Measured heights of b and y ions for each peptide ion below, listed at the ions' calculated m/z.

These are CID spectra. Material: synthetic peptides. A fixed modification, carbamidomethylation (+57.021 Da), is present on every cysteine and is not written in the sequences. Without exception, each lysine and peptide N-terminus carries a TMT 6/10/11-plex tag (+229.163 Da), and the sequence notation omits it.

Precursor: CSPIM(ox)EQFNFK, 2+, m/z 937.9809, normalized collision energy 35
376.276 100 y1
390.201 68 b1
477.233 97 b2
523.344 60 y2
574.286 8 b3
637.387 65 y3
687.370 73 b4
699.868 13 y9++
743.384 13 y10++
784.456 68 y4
834.405 27 b5
912.514 87 y5
963.448 32 b6
1041.557 47 y6
1091.506 26 b7
1188.592 24 y7
1238.575 27 b8
1301.676 6 y8
1352.618 21 b9
1398.729 55 y9
1485.761 35 y10
1499.686 27 b10

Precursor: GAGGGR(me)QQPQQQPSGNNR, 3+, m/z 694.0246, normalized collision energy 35
230.617 9 y4++
287.192 2 b1
289.162 2 y2
322.659 3 y6++
358.229 2 b2
403.205 4 y3
414.238 10 b7++
415.250 9 b3
450.718 3 y8++
460.226 8 y4
472.272 11 b4
478.267 35 b8++
526.794 4 b9++
529.293 13 b5
547.258 4 y5
563.273 16 y10++
590.823 16 b10++
627.303 21 y11++
644.311 100 y6
654.852 55 b11++
718.881 55 b12++
772.370 12 y7
776.390 5 y13++
804.901 5 y14++
810.924 15 b14++
827.469 8 b7
839.435 11 b15++
861.923 12 y16++
896.456 24 b16++
897.441 28 y17++
900.428 8 y8
953.477 41 b17++
955.527 9 b8
1028.487 2 y9
1125.540 30 y10
1180.638 4 b10
1253.598 2 y11
1308.697 5 b11
1381.657 2 y12
1436.756 3 b12

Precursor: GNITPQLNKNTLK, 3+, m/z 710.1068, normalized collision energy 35
287.192 6 b1
376.276 29 y1
401.235 19 b2
489.360 16 y2
514.319 20 b3
531.358 12 y5++
588.379 25 y6++
590.407 18 y3
615.366 56 b4
644.921 16 y7++
757.477 100 y9++
769.956 29 b10++
808.001 39 y10++
820.480 20 b11++
840.478 8 b6
864.543 14 y11++
877.022 28 b12++
921.564 13 y12++
953.562 8 b7
1061.708 5 y5
1067.605 7 b8
1175.751 4 y6
1288.835 1 y7
1513.947 7 y9

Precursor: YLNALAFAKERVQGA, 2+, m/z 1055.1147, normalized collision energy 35
374.203 1 y4
393.234 35 b1
506.318 33 b2
508.806 2 y7++
530.305 32 y5
544.325 2 y8++
617.859 3 y9++
620.361 68 b3
653.377 9 y10++
659.347 15 y6
691.398 69 b4
709.919 4 y11++
725.945 12 b9++
745.438 14 y12++
790.466 12 b10++
802.460 14 y13++
804.482 87 b5
859.002 38 y14++
868.517 72 b11++
875.519 81 b6
918.051 45 b12++
982.080 80 b13++
1010.591 100 b14++
1016.605 51 y7
1022.587 83 b7
1087.642 63 y8
1093.624 21 b8
1234.711 93 y9
1305.748 98 y10
1418.832 60 y11
1450.882 18 b9
1489.869 37 y12
1579.925 22 b10
1603.912 37 y13
1716.996 28 y14
1835.094 1 b12

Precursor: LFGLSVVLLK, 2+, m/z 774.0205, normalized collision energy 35
343.254 58 b1
376.276 76 y1
400.794 2 y5++
489.360 48 y2
490.323 33 b2
500.852 2 y7++
547.344 40 b3
602.444 70 y3
602.897 21 y9++
660.428 55 b4
701.512 100 y4
747.460 83 b5
800.581 41 y5
846.529 68 b6
887.613 56 y6
945.597 53 b7
1000.697 14 y7
1057.718 50 y8
1058.681 81 b8
1171.765 38 b9
1204.787 58 y9

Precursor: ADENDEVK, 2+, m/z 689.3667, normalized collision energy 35
301.207 11 b1
376.276 60 y1
416.234 52 b2
417.232 6 y5++
475.344 40 y2
545.277 15 b3
604.387 94 y3
659.320 25 b4
719.414 11 y4
774.347 100 b5
833.457 20 y5
903.389 34 b6
962.499 34 y6
1002.458 34 b7
1077.526 23 y7

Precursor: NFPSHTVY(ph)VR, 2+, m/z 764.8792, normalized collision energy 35
274.187 3 y2
344.213 41 b1
359.170 2 y5++
406.716 2 b5++
457.240 7 b6++
471.216 2 y7++
491.282 71 b2
506.774 8 b7++
517.217 19 y3
519.742 2 y8++
588.334 17 b3
593.276 12 y9++
616.285 12 y4
628.289 11 b8++
675.366 19 b4
677.823 15 b9++
717.333 46 y5
812.425 21 b5
854.392 20 y6
913.473 11 b6
941.424 23 y7
1012.541 17 b7
1038.477 100 y8
1185.545 20 y9
1255.571 6 b8
1354.639 24 b9

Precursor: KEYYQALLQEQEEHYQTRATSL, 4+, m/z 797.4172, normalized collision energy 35
358.739 11 b2++
440.271 7 b3++
488.236 1 y12+++
521.802 8 b4++
531.250 1 y13+++
538.778 15 y9++
547.320 6 y5
585.832 25 b5++
587.428 6 b1
603.299 4 y10++
621.350 71 b6++
648.367 19 y6
649.325 6 y16+++
667.820 4 y11++
673.004 6 y17+++
677.892 100 b7++
715.691 24 y18+++
716.471 10 b2
731.850 23 y12++
734.434 78 b8++
750.060 56 b14+++
770.045 4 y19+++
776.426 43 y7
804.414 6 b15+++
847.100 16 b16+++
860.400 5 y14++
862.985 37 b10++
867.414 1 y21+++
879.534 4 b3
880.783 4 b17+++
916.942 4 y15++
927.014 29 b11++
932.817 7 b18+++
939.489 47 y8
973.484 9 y16++
990.178 9 b20+++
991.535 29 b12++
1009.003 11 y17++
1019.189 2 b21+++
1042.597 9 b4
1056.057 49 b13++
1073.032 6 y18++
1076.548 19 y9
1154.564 5 y19++
1170.656 2 b5
1205.591 8 y10
1206.118 7 b15++
1236.095 4 y20++
1241.693 3 b6
1300.617 1 y21++
1334.634 6 y11
1354.777 6 b7
1462.692 1 y12
1467.861 4 b8
1591.735 2 y13